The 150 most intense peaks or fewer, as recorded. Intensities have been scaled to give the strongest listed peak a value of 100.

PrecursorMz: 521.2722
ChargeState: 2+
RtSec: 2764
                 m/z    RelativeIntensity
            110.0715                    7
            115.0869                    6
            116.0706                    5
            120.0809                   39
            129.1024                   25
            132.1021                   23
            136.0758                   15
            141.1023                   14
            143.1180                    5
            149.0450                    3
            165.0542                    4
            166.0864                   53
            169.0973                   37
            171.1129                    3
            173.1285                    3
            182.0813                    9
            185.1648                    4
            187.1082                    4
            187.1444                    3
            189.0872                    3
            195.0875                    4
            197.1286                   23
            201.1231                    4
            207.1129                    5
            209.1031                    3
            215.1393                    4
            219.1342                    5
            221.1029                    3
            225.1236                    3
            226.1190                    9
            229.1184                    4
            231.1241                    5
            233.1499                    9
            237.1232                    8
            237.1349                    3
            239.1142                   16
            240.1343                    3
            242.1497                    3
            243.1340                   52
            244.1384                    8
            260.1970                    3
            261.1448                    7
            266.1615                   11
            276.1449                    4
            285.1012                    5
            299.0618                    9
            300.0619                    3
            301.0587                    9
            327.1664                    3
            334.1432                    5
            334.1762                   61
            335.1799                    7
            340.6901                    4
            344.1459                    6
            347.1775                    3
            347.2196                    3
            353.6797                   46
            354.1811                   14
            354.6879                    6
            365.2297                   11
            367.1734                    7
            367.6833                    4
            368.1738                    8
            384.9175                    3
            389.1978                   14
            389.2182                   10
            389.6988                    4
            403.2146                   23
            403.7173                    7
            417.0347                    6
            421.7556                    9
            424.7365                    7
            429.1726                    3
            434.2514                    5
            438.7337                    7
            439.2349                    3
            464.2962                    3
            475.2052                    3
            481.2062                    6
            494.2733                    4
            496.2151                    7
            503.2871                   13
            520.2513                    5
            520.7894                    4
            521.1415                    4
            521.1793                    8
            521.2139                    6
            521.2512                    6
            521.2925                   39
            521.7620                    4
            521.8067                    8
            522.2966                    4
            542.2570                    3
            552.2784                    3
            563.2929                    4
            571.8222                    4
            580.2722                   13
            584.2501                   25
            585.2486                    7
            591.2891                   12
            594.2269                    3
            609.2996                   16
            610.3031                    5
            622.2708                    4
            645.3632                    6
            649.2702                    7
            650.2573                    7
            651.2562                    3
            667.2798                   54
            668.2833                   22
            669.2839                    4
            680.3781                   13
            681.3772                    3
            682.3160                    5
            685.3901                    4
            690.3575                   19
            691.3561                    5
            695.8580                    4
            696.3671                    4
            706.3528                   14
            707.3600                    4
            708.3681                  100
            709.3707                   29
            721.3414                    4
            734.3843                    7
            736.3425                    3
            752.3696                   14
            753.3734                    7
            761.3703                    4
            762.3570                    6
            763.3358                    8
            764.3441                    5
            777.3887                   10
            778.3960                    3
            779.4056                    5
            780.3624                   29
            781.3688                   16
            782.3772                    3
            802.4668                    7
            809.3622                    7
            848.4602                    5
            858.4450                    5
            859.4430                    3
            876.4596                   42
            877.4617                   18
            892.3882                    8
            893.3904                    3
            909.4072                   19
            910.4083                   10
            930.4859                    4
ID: KHVEDVPAF
P(correct): 0.99
Modified residues: none; Error: +0.7 ppm; Cleavages seen: 7 of 8; Order not shown by the fragments: K1-H2
Assignments: y1 166.0864 | y2 237.1232 | y3 334.1762 | b2 266.1615 | b3 365.2297 | b4 494.2733 | b5 609.2996 | b6 708.3681 | b6++ 354.6879 | b7++ 403.2146 | b8 876.4596 | b8++ 438.7337 | b3-H2O 347.2196 | b5-H2O 591.2891 | b6-H2O 690.3575 | b8-H2O 858.4450 | a6 680.3781 | a8 848.4602 | internal-VED 344.1459 | internal-HVED 481.2062 | immonium H 110.0715 | immonium F 120.0809 | y3 13C 335.1799 | b7++ 13C 403.7173 | b8++ 13C 439.2349 | b5 13C 610.3031 | a6 13C 681.3772 | b6-H2O 13C 691.3561 | b6 13C 709.3707 | b8-H2O 13C 859.4430 | b8 13C 877.4617
Another precursor seems to contribute: THQENGIEI (2+), giving y1 132.1021 | b2 239.1142 | y2 261.1448 | b3 367.1734 | b4 496.2151 | b6 667.2798 | b7 780.3624 | b8 909.4072

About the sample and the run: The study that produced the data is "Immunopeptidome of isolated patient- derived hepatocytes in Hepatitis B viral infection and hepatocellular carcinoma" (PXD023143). The sample material stems from Homo sapiens. Sample conditions: extract: HLA-I bound peptides (immunoprecipitation). The peptides under study were measured in the absence of a protease digestion step. Instrument used: Orbitrap Fusion Lumos. Fragmentation used: HCD.